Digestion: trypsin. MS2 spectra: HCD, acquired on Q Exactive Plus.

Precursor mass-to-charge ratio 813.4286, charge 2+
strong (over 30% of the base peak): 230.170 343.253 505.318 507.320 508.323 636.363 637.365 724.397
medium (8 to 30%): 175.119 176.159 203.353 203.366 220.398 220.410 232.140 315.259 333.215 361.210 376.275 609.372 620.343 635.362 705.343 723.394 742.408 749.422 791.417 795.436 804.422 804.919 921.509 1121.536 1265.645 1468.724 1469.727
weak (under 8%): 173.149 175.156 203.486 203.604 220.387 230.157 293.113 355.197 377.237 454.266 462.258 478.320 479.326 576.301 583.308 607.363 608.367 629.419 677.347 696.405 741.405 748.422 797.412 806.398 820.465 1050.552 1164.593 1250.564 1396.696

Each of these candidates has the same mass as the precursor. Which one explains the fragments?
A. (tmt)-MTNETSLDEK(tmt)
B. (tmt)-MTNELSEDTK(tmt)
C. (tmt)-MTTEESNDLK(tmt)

The answer is A. The b and y ion matches total 15 for A, 10 for B and 6 for C.

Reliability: near certain
Annotation:
- 230.170: intact tag
- 505.318: y2
- 376.275: y1
- 804.919: prec-NH3++
- 1121.536: b8
- 361.210: b1
- 804.422: prec-H2O++
- 333.215: a1
- 921.509: y6
- 1265.645: y9
- 620.343: y3
- 705.343: b4
- 462.258: b2
- 820.465: y5
- 677.347: a4
- 576.301: b3
- 806.398: b5
- 1164.593: y8
- 1050.552: y7
- 1250.564: b9